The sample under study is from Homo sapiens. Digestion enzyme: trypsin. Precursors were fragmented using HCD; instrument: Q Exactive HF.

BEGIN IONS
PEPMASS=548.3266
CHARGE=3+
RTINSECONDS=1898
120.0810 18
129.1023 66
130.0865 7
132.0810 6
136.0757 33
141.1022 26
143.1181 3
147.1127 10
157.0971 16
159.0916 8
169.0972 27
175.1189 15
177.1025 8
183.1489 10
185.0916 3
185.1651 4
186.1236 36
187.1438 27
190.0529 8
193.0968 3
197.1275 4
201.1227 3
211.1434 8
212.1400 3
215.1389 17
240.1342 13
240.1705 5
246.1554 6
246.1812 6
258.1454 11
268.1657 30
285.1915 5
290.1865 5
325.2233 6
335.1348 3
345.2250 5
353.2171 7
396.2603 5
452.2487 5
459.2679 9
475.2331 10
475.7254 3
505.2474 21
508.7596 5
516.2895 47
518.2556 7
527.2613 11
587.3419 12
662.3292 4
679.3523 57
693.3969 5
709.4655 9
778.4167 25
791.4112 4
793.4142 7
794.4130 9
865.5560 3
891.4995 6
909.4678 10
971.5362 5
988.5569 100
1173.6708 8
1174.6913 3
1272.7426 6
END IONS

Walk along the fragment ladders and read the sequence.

Precursor (3+) at m/z 548.3266: neutral mass 1641.958 Da.

y fragments, read from the C-terminus, starting with one water and one proton (19.018):
y1 175.1189: +156.1011 = R
y2 246.1554: +71.0365 = A
y3 345.2250: +99.0696 = V
y4 459.2679: +114.0429 = N
y5 516.2895: +57.0216 = G
y6 679.3523: +163.0628 = Y
y7 778.4167: +99.0644 = V
y8 891.4995: +113.0828 = L/I
y9 988.5569: +97.0574 = P
y10 1173.6708: +185.1139 = K(+57.02)
y11 1272.7426: +99.0718 = V
Final y -> MH+: 370.22 = residues not identified by this step

b ions in order from the N-terminus, measured from a proton (1.007):
b? 157.0971: +156.0898 = maybe R, or G + V; order not shown
b? 258.1454: +101.0483 = T
b? 865.5560: +607.4106 = residues not identified by this step

b 258.1454 plus y 1272.7426 differs from the neutral mass plus two protons by 113.08 = L/I

Putting the steps together: <gap 156.0898>TLVK[Carbamidomethyl]PLVYGNVAR. This is not a full sequence. Read L as L or I.

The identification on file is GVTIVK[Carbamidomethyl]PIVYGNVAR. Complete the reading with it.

156.0898 Da is GV, whose residues add up to 156.090.
Peptide mass: 1641.957 Da (calculated).

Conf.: 90%
Labelled peaks: [(129.10, "a2"), (136.08, "imm Y"), (157.10, "b2"), (175.12, "y1"), (183.15, "internal PI-28"), (187.14, "internal TI-28"), (197.13, "internal TI-18"), (201.12, "internal VT"), (211.14, "internal PI"), (215.14, "internal TI"), (240.13, "b3-18"), (246.16, "y2"), (258.15, "b3"), (285.19, "internal VK[Carbamidomethyl]"), (335.13, "internal YGN"), (345.23, "y3"), (353.22, "b4-18"), (396.26, "internal K[Carbamidomethyl]PI"), (459.27, "y4"), (516.29, "y5"), (587.34, "y10^2"), (662.33, "y6-17"), (679.35, "y6"), (778.42, "y7"), (865.56, "b8"), (891.50, "y8"), (971.54, "y9-17"), (988.56, "y9"), (1173.67, "y10"), (1272.74, "y11")]